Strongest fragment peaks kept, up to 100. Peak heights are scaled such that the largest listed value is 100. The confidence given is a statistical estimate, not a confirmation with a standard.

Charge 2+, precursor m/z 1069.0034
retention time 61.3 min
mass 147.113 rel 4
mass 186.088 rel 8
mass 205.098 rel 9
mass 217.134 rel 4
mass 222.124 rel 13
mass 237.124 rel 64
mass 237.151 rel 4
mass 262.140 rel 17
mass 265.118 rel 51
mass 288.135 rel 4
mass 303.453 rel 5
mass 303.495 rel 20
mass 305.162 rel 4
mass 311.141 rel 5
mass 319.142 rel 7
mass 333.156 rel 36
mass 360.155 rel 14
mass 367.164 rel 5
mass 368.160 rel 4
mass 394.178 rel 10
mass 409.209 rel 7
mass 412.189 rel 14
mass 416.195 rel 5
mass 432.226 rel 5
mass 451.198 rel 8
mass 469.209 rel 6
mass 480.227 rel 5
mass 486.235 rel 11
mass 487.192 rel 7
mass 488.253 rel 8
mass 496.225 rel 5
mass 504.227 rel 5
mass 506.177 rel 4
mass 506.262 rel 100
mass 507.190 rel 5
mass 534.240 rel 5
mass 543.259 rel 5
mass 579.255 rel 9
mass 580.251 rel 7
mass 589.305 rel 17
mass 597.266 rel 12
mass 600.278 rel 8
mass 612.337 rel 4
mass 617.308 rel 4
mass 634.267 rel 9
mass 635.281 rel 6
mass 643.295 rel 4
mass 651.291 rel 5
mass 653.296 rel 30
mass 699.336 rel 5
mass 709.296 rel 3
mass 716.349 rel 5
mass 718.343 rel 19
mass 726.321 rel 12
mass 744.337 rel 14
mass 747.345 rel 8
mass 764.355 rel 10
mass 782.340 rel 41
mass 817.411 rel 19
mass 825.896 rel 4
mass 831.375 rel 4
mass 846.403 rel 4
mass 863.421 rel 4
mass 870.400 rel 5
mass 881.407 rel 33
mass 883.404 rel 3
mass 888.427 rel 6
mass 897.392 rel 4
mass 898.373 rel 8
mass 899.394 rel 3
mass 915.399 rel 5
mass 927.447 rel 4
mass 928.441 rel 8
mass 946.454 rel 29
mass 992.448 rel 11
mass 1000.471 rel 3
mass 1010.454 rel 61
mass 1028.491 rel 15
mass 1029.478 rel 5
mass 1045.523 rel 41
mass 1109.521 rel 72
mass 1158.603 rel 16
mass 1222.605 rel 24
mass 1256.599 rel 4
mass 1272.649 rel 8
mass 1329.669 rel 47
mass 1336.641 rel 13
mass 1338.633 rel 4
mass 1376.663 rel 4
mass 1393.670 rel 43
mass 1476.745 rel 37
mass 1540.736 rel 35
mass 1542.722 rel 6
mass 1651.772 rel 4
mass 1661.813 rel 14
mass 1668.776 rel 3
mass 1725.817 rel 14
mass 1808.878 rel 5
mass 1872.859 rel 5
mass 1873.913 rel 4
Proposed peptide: TYFGQFGNIVEVEM(ox)PFDK (very high, 99%)
Mods: oxidation on M14
Elemental formula: C99H141N21O30S
Calculated mass: 2135.9874 Da
Explained intensity: 81%
Protein match: RNA-binding protein squid (sqd, Q08473)
Organism: Drosophila melanogaster
Marked peaks:
506.26,y4
1109.52,y9
237.12,a2
1010.45,y8
265.12,b2
1329.67,y12-CH4SO
1393.67,y12
1045.52,y9-CH4SO
782.34,y6
1476.75,y13-CH4SO
333.16,internal FGQ
1540.74,y13
881.41,y7
653.30,y5
946.45,y8-CH4SO
1222.61,y10
718.34,y6-CH4SO
817.41,y7-CH4SO
262.14,y2
1158.60,y10-CH4SO
1028.49,b9
360.16,internal PFD
1661.81,y15-CH4SO
744.34,b6
1725.82,y15
412.19,b3
1336.64,y11
726.32,b6-H2O
597.27,b5
992.45,y8-H2O
394.18,b3-H2O
579.26,b5-H2O
205.10,internal FG
928.44,y16-NH3++
898.37,b8-NH3
451.20,b4-H2O
488.25,y4-H2O
1272.65,y11-CH4SO
186.09,internal GQ
409.21,y3
319.14,internal FGN
635.28,y5-H2O
469.21,b4
432.23,internal FGNI
480.23,internal FGQF
1808.88,y16-CH4SO
915.40,b8
311.14,internal YF
507.19,internal M(ox)PFD
825.90,y14-H2O++
1651.77,y14-NH3
147.11,y1
368.16,internal YFG
863.42,y15++
1338.63,b12-NH3
897.39,b8-H2O
1256.60,b11
1668.78,y14

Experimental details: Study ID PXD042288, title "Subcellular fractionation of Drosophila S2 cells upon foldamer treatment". Biological source: Drosophila melanogaster. Experimental condition: material: cultured cells; medium: Schneider's Drosophila medium; time: 48 h. Proteins were digested with trypsin. Setup: Q Exactive HF, HCD.